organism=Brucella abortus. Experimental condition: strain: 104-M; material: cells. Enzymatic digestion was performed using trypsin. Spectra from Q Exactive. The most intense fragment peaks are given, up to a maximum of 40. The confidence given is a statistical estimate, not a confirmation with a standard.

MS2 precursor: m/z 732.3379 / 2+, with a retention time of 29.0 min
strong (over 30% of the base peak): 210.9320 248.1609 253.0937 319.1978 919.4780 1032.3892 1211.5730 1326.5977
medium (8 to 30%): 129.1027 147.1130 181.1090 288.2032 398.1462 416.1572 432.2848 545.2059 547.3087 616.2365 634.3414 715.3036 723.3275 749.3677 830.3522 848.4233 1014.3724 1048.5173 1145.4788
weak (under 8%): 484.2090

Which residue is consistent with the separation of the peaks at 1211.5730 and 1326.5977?
Between the peaks lies a gap of 115.0247, matching aspartate (D), for which the residue mass is 115.0269.

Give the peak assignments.
129.1027 y1-H2O; 147.1130 y1; 248.1609 y2; 253.0937 b2; 319.1978 y3; 398.1462 b3-H2O; 416.1572 b3; 432.2848 y4; 547.3087 y5; 616.2365 b5; 634.3414 y6; 715.3036 b6; 723.3275 precursor-H2O++; 749.3677 y7; 919.4780 y9; 1014.3724 b9-H2O; 1032.3892 b9; 1048.5173 y10; 1145.4788 b10; 1211.5730 y11; 1326.5977 y12

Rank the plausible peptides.
HDYEAVDSDIATK
Confidence: confident
Also possible: none close